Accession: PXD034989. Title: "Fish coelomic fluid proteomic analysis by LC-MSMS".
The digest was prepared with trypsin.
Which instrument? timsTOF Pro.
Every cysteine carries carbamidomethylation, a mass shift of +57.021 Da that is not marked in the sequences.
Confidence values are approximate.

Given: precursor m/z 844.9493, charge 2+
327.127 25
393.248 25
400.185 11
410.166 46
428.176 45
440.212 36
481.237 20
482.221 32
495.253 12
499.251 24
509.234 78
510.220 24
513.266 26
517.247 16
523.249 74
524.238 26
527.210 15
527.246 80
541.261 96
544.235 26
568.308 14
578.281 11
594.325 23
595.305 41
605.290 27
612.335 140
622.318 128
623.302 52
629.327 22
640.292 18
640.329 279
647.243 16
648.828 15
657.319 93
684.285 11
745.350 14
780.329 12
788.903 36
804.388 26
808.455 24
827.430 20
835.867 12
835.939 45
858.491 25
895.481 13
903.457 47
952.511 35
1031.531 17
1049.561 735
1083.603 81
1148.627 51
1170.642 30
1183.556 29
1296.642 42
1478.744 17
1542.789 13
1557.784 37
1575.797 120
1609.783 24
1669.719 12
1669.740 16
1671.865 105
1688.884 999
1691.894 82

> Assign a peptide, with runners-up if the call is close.
LPDNTVPGSSTNIFVK
Match probability: 99%

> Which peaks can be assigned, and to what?
327.127 int(PDN); 393.248 y3; 428.176 int(PDNT); 440.212 b4; 513.266 a5; 523.249 b5-H2O; 524.238 b5-NH3; 527.246 int(PDNTV); 541.261 b5; 544.235 int(PGSSTN); 612.335 a6; 622.318 b6-H2O; 623.302 b6-NH3; 640.329 b6; 808.455 y7; 835.939 p-H2O++; 895.481 y8; 952.511 y9; 1049.561 y10; 1148.627 y11; 1183.556 b12; 1296.642 b13; 1478.744 y14; 1542.789 b15; 1557.784 y15-H2O; 1575.797 y15; 1688.884 p
Likely also present: AVSQMVEQM[+15.9949]NQVSPQATEVTLPK (3+), giving 517.247 b5; 745.350 b7; 858.491 y8; 1083.603 y10